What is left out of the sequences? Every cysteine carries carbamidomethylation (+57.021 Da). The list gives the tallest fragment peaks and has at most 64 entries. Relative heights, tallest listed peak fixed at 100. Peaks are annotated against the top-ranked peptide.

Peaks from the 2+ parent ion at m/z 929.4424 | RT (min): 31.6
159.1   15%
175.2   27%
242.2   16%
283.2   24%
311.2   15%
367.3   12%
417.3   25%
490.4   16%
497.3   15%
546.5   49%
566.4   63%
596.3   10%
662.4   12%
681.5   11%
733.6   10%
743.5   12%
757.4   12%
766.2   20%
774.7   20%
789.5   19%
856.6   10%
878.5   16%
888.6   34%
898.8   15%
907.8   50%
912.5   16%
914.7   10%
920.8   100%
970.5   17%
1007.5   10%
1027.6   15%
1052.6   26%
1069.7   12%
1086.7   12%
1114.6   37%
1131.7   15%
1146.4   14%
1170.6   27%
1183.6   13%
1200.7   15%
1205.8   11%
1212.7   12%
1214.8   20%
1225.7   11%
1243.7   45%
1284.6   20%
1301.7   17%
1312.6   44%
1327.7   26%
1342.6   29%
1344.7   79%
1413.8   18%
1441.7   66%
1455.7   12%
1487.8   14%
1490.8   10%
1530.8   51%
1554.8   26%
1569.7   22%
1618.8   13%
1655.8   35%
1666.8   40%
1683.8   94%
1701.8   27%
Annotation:
ion	m/z
y1	175.2
y3	417.3
y4	546.5
y6	789.5
y7	888.6
y9	1131.7
y9²⁺	566.4
y11²⁺	681.5
y12²⁺	774.7
b2	311.2
b3	497.3
b7	970.5
b8	1069.7
b9	1183.6
b10	1312.6
b11	1441.7
b12	1554.8
b13	1683.8
y8-NH3	1027.6
y9-NH3	1114.6
y10-NH3	1243.7
y11-NH3	1344.7
y12-NH3	1530.8
b8-NH3	1052.6
b13-NH3	1666.8
a2	283.2
a11	1413.8
p-H2O²⁺	920.8
W immonium	159.1
Peptide: FYWTESRVNEELER
Confidence: confident
Chemical formula: C83H120N22O27 | Theoretical neutral mass: 1856.8693 Da | Explained intensity: 63% | Bond coverage: 10 of 13 | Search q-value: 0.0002 | Order not fixed by the main ion series: F1-Y2, T4-E5, S6-R7

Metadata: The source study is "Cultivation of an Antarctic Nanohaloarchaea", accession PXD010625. The peptides come from proteins digested with trypsin. Which instrument? Orbitrap Fusion Lumos. Fragment masses are of low resolution, good to about 0.5 m/z.